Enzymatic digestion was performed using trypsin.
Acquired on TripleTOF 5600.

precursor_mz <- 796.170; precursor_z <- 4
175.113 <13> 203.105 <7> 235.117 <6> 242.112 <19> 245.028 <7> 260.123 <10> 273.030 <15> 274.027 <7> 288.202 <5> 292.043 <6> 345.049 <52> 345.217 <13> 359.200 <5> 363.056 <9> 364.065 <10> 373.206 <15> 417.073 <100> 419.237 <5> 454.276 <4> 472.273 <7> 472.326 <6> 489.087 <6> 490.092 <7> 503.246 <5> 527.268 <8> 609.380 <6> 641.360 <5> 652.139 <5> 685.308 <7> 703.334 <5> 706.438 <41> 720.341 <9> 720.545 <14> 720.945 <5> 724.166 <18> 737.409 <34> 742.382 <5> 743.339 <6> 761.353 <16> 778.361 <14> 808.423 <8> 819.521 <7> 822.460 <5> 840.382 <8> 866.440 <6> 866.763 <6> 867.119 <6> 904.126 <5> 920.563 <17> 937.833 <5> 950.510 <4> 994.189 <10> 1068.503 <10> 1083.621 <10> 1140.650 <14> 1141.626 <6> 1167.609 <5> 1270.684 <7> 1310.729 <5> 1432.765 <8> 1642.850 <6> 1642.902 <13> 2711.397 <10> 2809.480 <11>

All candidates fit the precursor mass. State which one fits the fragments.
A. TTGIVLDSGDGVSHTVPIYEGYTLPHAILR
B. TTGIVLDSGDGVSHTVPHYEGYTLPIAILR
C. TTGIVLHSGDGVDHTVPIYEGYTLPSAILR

TTGIVLDSGDGVSHTVPIYEGYTLPHAILR, listed as A. Tally of matched b and y ions: 17 for A, 10 for B and 9 for C.

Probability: 99%
Peak labels: b2 at 203.105, b3-H2O at 242.112, b3 at 260.123, y2 at 288.202, b4 at 373.206, b5 at 472.273, y4 at 472.326, y5 at 609.380, y6 at 706.438, y7 at 819.521, y24+++ at 866.440, b26+++ at 904.126, y8 at 920.563, y9 at 1083.621, y10 at 1140.650, y12 at 1432.765, y14 at 1642.902, y26 at 2809.480